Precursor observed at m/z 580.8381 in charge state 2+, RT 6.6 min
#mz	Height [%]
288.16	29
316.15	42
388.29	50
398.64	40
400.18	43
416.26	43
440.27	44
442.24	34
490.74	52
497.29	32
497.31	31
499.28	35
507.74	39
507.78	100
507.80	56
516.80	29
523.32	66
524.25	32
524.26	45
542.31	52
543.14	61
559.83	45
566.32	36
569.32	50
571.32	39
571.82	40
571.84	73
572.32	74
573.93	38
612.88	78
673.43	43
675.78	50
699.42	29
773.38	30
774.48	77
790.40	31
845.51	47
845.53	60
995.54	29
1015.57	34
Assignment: DSLATERKIK
P(correct): 99%
Mods: none
Formula: C49H89N15O17
Monoisotopic mass: 1159.6561 Da
Explained intensity: 36%
Bonds covered: 6 of 9
Protein match: Signal peptidase complex subunit 2 (Spcs2, Q9CYN2)
Neutral mass: 1159.662 Da
Stretches of unproven order: S2-L3, E6-R7, K8-I9
Assignments: 288.16: a3, 316.15: b3, 388.29: y3, 442.24: b8-H2O 2+, 507.78: b9 2+, 523.32: y9 2+, 571.84: precursor-H2O 2+, 572.32: precursor-NH3 2+, 673.43: y5, 773.38: b7, 774.48: y6, 845.51: y7

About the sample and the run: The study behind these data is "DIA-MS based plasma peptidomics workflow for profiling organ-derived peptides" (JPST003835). The sample material stems from Mus musculus. Conditions of this sample: material: liver; extract: endogenous peptide extract. No protease was added before measurement. The mass spectrometer was timsTOF HT.